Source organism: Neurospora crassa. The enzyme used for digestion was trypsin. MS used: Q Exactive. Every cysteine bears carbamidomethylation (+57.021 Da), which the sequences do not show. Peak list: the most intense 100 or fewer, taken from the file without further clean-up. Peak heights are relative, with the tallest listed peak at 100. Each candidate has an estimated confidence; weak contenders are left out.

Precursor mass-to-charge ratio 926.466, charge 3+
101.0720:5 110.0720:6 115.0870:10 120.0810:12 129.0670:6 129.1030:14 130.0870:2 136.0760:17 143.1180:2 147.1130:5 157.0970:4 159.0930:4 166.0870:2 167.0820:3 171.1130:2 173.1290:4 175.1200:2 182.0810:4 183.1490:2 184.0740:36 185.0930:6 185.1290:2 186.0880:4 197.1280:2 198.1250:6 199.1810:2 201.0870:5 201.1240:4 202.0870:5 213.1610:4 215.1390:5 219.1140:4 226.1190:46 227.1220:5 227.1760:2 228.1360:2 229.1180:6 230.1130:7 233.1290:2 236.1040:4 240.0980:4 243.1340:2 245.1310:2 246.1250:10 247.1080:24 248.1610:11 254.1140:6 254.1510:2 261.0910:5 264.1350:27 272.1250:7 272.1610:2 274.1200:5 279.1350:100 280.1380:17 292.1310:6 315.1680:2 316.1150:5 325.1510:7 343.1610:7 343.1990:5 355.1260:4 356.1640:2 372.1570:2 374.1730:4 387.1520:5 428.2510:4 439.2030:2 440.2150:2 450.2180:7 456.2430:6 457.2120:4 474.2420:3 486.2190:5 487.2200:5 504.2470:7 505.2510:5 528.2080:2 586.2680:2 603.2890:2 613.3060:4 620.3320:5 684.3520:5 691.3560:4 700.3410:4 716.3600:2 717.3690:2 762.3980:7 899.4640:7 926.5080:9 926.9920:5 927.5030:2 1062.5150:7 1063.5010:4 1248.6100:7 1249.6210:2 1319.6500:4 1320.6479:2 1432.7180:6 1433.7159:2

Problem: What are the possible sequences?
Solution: QYPSSALLDAEAVIASVYHAAAVSDTK
Reliability: 0.99

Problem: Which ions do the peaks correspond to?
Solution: a_1+ = 101.07; immonium H = 110.07; y_1-H2O+ = 129.10; y_1-NH3+ = 130.09; immonium Y = 136.08; y_1+ = 147.11; y_2+ = 248.16; int(PSS-H2O) = 254.11; int(SAL-H2O) = 254.15; a_2+ = 264.14; int(PSS) = 272.13; int(SAL) = 272.16; b_2-H2O+ = 274.12; int(HAA) = 280.14; b_2+ = 292.13; int(DAE) = 316.12; int(PSSA) = 343.16; b_3-NH3+ = 372.16; int(DAEA) = 387.15; y_4+ = 450.22; int(PSSAL) = 456.24; y_6-NH3+ = 603.29; y_6+ = 620.33; y_7+ = 691.36; y_8+ = 762.40; y_9+ = 899.46; y_10+ = 1062.52; y_12+ = 1248.61; y_12+ 13C = 1249.62; y_13+ = 1319.65; y_13+ 13C = 1320.65; y_14+ = 1432.72; y_14+ 13C = 1433.72

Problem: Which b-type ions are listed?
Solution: b2.